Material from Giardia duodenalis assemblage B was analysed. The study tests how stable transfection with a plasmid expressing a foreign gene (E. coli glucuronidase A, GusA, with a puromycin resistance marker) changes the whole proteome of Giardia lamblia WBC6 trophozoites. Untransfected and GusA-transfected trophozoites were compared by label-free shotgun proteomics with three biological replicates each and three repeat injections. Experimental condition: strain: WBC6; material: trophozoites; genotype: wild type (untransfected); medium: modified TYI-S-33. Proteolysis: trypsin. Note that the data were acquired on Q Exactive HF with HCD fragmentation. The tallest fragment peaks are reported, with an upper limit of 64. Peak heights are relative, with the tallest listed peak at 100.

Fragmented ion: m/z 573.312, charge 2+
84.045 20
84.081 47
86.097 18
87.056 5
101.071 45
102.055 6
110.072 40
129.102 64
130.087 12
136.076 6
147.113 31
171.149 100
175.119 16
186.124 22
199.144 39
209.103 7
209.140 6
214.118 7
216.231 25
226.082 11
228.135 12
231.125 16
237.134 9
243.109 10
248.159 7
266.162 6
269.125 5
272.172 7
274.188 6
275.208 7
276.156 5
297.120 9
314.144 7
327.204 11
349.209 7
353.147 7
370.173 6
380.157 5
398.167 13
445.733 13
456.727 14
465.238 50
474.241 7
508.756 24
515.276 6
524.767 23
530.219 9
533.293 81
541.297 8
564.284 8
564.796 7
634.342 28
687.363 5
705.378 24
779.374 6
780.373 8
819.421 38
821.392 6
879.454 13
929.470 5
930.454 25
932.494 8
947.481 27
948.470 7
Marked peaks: immonium Q-NH3 at 84.045, immonium K-NH3 at 84.081, immonium N at 87.056, immonium Q at 101.071, y(1)-H2O at 129.102, y(1)-NH3 at 130.087, y(1) at 147.113, a(2) at 171.149, b(2) at 199.144, int. VQ at 228.135, int. QN at 243.109, y(2) at 248.159, int. QNA at 314.144, b(3) at 327.204, y(3) at 349.209, y(9)-H2O++ at 465.238, y(9)++ at 474.241, y(5) at 533.293, precursor-NH3++ at 564.796, y(6) at 634.342, y(7)-H2O at 687.363, y(7) at 705.378, y(8) at 819.421, y(9)-H2O at 929.470, y(9)-NH3 at 930.454, y(9) at 947.481
Top candidate: VVQNATPSTTK, high
Monoisotopic mass: 1144.6088 Da
Bond coverage: 8 of 10
Precursor neutral mass: 1144.609 Da
Residues the ladder does not order: P7-S8